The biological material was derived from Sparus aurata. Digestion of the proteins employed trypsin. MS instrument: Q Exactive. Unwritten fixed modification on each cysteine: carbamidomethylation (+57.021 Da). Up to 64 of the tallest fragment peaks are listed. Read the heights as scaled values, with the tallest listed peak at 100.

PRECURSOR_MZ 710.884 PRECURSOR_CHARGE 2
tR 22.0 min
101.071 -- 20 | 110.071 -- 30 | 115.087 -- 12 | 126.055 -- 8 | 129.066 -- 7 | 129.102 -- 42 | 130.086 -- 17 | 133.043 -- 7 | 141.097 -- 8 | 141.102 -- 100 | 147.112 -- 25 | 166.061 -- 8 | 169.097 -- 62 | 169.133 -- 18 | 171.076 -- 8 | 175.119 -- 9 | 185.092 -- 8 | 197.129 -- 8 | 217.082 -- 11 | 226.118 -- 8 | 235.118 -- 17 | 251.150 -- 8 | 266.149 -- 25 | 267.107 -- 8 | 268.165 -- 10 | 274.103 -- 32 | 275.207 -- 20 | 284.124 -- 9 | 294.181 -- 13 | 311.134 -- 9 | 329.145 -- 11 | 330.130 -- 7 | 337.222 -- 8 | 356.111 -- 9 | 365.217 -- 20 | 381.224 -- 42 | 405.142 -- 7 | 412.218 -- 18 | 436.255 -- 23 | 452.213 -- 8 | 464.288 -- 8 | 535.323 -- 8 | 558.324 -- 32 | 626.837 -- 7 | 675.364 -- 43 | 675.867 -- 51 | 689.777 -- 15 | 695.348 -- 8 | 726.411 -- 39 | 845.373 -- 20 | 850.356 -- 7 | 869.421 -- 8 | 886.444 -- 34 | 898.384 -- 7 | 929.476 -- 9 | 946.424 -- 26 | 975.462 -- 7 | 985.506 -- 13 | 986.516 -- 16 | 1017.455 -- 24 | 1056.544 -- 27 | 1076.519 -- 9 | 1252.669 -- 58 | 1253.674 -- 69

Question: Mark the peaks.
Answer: 129.102 = y1-H2O, 130.086 = y1-NH3, 133.043 = immonium C(cam), 141.102 = a2, 147.112 = y1, 169.097 = b2, 169.133 = internal PV-CO, 197.129 = internal PV, 266.149 = b3, 268.165 = internal PVA, 275.207 = y2, 284.124 = internal PAD, 294.181 = internal PPV, 337.222 = a4, 365.217 = b4, 412.218 = internal PADK, 436.255 = b5, 452.213 = internal PAPAD, 464.288 = internal PPVAV, 535.323 = b6, 558.324 = y5, 626.837 = y12++, 675.364 = y13++, 675.867 = y13++ iso1, 695.348 = b7, 726.411 = y7, 869.421 = y8-NH3, 886.444 = y8, 985.506 = y9, 986.516 = y9 iso1, 1056.544 = y10, 1252.669 = y12, 1253.674 = y12 iso1

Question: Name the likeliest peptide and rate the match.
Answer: APPVAVCPAPADKK, confident

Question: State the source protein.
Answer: Calpastatin (cast, A0A671UB59), residues 479 to 492.

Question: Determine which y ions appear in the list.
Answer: y1, y2, y5, y7, y8, y9, y10, y12 and y13.